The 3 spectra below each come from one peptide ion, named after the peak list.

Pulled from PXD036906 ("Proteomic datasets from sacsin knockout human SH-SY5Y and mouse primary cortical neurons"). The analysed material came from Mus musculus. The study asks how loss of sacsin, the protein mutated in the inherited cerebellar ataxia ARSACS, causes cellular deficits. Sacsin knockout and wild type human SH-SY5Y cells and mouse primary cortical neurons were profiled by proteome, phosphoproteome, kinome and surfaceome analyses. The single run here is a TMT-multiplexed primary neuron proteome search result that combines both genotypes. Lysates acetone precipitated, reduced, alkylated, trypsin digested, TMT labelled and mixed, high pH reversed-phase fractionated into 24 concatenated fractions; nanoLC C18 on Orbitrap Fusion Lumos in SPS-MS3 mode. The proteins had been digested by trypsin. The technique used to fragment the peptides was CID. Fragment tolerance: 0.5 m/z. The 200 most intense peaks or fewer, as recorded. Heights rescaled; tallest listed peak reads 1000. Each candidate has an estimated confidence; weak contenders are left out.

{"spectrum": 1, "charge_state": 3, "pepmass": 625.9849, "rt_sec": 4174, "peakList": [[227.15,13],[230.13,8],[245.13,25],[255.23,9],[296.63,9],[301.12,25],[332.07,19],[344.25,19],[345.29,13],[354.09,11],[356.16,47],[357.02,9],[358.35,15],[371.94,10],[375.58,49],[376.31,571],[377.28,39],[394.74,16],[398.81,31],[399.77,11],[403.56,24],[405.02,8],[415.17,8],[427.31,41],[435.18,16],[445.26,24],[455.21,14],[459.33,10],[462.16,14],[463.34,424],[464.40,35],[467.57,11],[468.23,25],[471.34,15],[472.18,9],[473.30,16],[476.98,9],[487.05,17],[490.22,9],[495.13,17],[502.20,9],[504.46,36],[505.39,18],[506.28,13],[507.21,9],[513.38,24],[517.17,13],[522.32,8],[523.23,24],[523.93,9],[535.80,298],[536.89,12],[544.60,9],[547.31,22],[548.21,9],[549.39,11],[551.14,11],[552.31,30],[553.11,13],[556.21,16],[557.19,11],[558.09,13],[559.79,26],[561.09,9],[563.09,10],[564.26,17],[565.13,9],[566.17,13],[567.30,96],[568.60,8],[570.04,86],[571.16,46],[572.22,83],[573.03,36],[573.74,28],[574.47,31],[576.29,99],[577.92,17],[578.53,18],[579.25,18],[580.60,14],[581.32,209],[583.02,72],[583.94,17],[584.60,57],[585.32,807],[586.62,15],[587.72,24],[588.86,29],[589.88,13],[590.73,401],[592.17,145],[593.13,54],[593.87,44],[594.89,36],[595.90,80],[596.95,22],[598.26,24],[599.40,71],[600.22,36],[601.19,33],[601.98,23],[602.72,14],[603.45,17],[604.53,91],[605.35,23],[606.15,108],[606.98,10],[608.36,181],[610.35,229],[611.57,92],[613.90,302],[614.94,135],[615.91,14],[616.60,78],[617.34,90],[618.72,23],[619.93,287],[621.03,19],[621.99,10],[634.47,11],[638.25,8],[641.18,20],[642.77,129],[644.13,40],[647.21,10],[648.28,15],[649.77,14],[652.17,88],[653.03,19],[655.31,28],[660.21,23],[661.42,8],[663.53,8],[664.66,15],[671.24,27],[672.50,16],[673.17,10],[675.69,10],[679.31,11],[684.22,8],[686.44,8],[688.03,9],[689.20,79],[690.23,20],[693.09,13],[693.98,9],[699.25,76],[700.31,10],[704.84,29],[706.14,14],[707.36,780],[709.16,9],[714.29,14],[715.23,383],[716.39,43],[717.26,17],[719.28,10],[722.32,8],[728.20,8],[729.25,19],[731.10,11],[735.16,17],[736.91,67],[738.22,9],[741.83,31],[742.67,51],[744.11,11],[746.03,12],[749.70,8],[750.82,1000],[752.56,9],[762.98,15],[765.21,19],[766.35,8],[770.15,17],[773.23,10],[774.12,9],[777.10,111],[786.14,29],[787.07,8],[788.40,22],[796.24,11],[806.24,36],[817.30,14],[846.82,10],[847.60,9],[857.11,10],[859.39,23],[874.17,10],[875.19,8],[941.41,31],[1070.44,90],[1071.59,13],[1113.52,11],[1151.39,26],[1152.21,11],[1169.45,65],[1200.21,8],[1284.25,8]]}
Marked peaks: b1+ at 301.12 | y1+ at 376.31 | y1+ 13C at 377.28 | y2-H2O+ at 445.26 | y2+ at 463.34 | y2+ 13C at 464.40 | y6++ at 468.23 | b3+ at 513.38 | b8++ at 535.80 | y8-H2O++ at 572.22 | b9-H2O++ at 576.29 | y8++ at 581.32 | b9++ at 585.32 | y3+ at 592.17 | y3+ 13C at 593.13 | precursor-H2O+++ at 619.93 | b10++ at 642.77 | y4+ at 707.36 | b5+ at 715.23 | b5+ 13C at 716.39 | b12++ at 750.82 | b7+ at 941.41 | b8+ at 1070.44 | b8+ 13C at 1071.59 | b9+ at 1169.45
Ranking:
#1 (+229.16)-APDMAPEEVDESK(+229.16) - 0.99
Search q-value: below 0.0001
From protein: Neurabin-2 (Ppp1r9b, Q6R891)
Taxon: Mus musculus

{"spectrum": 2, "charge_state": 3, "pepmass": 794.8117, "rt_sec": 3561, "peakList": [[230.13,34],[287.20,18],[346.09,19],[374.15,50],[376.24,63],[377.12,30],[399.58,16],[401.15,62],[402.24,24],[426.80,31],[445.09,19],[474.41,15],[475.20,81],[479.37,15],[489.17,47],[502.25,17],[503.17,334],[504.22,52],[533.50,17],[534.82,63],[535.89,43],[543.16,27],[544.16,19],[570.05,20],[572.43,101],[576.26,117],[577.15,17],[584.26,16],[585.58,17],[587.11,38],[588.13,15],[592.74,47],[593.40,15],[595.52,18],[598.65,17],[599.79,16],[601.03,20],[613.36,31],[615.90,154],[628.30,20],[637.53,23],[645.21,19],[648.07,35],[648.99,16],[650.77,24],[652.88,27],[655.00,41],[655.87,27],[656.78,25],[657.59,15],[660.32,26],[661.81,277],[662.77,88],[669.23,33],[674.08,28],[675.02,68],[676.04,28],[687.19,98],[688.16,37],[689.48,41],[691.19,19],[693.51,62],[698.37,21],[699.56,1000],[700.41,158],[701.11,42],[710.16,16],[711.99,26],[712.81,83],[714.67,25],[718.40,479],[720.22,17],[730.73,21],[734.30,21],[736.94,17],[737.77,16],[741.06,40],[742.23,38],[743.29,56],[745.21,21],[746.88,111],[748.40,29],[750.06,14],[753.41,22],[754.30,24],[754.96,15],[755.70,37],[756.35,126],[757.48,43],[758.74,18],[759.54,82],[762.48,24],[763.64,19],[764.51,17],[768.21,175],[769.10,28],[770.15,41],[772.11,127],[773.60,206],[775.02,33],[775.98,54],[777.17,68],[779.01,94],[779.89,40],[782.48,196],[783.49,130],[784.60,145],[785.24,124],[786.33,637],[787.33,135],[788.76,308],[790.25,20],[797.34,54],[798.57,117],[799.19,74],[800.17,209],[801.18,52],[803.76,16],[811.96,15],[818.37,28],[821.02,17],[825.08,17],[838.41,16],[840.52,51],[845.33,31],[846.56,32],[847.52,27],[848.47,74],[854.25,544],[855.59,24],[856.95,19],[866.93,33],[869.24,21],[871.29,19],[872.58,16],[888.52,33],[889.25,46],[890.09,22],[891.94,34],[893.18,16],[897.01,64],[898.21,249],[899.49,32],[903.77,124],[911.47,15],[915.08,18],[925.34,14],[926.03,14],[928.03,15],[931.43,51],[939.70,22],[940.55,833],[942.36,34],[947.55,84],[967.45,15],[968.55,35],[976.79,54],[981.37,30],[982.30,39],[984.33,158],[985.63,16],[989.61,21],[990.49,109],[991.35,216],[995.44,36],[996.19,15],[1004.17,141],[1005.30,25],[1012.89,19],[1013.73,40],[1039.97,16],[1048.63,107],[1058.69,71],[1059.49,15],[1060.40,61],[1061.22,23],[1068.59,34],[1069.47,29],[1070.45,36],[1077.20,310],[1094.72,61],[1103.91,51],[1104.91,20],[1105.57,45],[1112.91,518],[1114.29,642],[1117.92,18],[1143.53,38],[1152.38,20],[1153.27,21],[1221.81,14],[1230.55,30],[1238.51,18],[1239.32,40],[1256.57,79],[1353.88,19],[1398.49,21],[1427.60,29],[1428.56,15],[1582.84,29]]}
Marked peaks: b2+ at 374.15 | y1+ at 376.24 | a3+ at 475.20 | y2+ at 489.17 | b3+ at 503.17 | b3+ 13C at 504.22 | y6++ at 572.43 | y3+ at 576.26 | y3+ 13C at 577.15 | y7++ at 615.90 | b5+ at 687.19 | b5+ 13C at 688.16 | y16+++ or y9++ at 699.56 | y5+ at 786.33 | y5+ 13C at 787.33 | precursor-H2O+++ at 788.76 | b12++ at 798.57 | b6+ at 800.17 | b6+ 13C at 801.18 | y13++ at 891.94 | b14++ at 903.77 | y14++ at 940.55 | b15++ at 947.55 | b8+ at 984.33 | b16++ at 1004.17 | y16++ at 1048.63 | y6+ at 1143.53 | y7+ at 1230.55 | y11+ at 1582.84
Ranking:
#1 (+229.16)-GSEPSLPSPASK(+229.16)PISLK(+229.16) - 0.99
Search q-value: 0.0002
From protein: [F-actin]-monooxygenase MICAL3 (Mical3, Q8CJ19)
Taxon: Mus musculus

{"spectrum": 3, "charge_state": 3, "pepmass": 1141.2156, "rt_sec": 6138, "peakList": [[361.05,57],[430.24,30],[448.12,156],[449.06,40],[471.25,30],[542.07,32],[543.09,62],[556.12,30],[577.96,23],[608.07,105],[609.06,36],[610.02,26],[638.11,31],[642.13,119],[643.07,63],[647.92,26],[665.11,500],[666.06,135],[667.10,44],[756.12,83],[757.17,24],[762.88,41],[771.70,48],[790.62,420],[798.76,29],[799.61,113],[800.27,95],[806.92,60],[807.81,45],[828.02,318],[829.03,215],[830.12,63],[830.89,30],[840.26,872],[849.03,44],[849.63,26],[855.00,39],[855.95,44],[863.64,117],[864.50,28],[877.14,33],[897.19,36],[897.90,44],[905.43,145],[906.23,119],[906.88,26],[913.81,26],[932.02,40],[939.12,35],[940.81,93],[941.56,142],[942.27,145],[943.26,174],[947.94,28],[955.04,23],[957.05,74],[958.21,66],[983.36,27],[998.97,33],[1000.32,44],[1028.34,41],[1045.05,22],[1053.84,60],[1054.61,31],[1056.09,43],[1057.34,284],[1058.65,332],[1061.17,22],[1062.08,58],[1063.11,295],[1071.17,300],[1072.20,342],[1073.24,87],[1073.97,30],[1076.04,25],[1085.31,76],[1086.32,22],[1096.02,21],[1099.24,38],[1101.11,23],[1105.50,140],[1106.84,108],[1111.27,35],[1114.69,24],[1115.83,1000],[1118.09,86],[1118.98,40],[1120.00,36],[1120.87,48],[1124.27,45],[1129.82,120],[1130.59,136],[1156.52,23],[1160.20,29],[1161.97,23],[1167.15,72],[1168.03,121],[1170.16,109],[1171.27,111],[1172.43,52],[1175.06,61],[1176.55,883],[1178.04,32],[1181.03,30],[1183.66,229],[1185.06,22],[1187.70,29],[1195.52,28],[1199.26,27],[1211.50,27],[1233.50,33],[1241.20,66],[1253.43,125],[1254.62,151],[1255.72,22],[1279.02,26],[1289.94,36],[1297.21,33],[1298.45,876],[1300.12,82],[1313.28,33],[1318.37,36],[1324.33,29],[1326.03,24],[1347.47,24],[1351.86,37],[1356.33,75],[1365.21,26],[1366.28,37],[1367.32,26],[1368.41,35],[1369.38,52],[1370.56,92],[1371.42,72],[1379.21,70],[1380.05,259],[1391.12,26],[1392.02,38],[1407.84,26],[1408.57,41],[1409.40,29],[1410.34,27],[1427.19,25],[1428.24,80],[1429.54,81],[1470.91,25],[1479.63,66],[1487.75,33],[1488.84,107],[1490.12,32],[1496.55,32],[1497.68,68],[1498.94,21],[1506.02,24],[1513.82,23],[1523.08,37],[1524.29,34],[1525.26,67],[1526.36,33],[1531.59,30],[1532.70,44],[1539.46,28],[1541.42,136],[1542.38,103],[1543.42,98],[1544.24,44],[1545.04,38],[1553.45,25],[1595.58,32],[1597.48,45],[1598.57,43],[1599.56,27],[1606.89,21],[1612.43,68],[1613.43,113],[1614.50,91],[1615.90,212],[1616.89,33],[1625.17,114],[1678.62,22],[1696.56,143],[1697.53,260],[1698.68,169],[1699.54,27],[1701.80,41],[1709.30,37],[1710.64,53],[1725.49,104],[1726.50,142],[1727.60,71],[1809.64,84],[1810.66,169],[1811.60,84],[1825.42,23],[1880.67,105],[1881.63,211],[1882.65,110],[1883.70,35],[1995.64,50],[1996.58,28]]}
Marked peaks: y2+ at 361.05 | y3+ at 448.12 | y3+ 13C at 449.06 | b3+ at 543.09 | y4+ at 608.07 | y4+ 13C at 609.06 | b4+ at 642.13 | b4+ 13C at 643.07 | y5+ at 665.11 | y5+ 13C at 666.06 | b5+ at 756.12 | b5+ 13C at 757.17 | y6+ at 828.02 | y6+ 13C at 829.03 | y14++ at 863.64 | b14++ at 905.43 | b15++ at 940.81 | b6+ at 942.27 | b7+ at 1057.34 | y8+ at 1071.17 | y9+ at 1170.16 | b19++ at 1176.55 | b9+ at 1253.43 | y10+ at 1298.45 | b10+ at 1368.41 | y12+ at 1541.42 | y12+ 13C at 1542.38 | y13+ at 1612.43 | b13+ at 1696.56 | y14+ at 1725.49 | b14+ at 1809.64 | b15+ at 1880.67
Ranking:
#1 (+229.16)-EALVNWDPVDQTVLANEQVNEYGC(+57.02)SWR - 0.99
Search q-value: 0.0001
From protein: Probable leucine--tRNA ligase, mitochondrial (Lars2, Q8VDC0)
Taxon: Mus musculus